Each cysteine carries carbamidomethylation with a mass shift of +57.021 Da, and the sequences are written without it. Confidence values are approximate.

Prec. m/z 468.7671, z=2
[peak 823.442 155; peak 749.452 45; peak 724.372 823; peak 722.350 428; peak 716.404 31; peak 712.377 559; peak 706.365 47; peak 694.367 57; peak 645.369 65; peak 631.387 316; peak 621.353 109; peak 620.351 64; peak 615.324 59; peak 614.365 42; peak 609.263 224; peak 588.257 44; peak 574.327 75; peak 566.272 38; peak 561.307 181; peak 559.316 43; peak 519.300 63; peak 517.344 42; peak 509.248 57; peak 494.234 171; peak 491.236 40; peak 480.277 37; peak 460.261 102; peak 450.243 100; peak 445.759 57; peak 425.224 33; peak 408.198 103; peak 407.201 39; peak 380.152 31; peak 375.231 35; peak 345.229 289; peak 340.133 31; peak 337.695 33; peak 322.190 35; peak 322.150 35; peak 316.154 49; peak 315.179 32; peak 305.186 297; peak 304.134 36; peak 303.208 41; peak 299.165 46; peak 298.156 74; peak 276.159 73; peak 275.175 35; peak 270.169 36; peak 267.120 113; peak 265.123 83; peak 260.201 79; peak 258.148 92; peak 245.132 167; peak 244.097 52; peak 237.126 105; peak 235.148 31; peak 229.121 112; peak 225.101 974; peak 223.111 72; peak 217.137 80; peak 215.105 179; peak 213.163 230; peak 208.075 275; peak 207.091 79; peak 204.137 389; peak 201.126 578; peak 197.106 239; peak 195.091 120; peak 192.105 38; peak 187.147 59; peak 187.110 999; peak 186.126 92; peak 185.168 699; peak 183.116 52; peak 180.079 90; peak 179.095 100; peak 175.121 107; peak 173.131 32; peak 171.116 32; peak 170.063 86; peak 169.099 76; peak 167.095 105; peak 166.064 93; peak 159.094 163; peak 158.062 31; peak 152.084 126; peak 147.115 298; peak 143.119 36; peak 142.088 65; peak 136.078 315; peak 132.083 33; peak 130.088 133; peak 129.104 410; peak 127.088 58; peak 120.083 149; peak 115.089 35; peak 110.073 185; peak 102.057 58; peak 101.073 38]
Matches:
1. IVYTDIGR - very high
Mods: none
Chemical formula: C42H69N11O13
Calculated mass: 935.5076 Da
Error: +12.8 ppm
Matched intensity: 21%
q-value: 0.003
From protein: 1-(5-phosphoribosyl)-5-[(5-phosphoribosylamino)methylideneamino] imidazole-4-carboxamide isomerase (hisA, A0A2X0QJQ3)
Position in protein: 164-171
Residues whose order the peaks leave open: I6-G7
Peak annotations: imm(Y) at 136.078, y1 at 175.121, a2 at 185.168, b2 at 213.163, y3 at 345.229, y4 at 460.261, y5 at 561.307, y6-H2O at 706.365, y6 at 724.372, y7 at 823.442
Likely co-fragmented peptide: DVIDSMEK/2 at m/z 468.73, with y1 at 147.115, b2 at 215.105, y2 at 276.159, y3 at 407.201, y4 at 494.234, y5 at 609.263, y6 at 722.350

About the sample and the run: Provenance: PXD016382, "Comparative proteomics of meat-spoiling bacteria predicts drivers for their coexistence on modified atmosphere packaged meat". Protease: trypsin. Acquisition details: instrument Q Exactive HF-X, fragmentation HCD.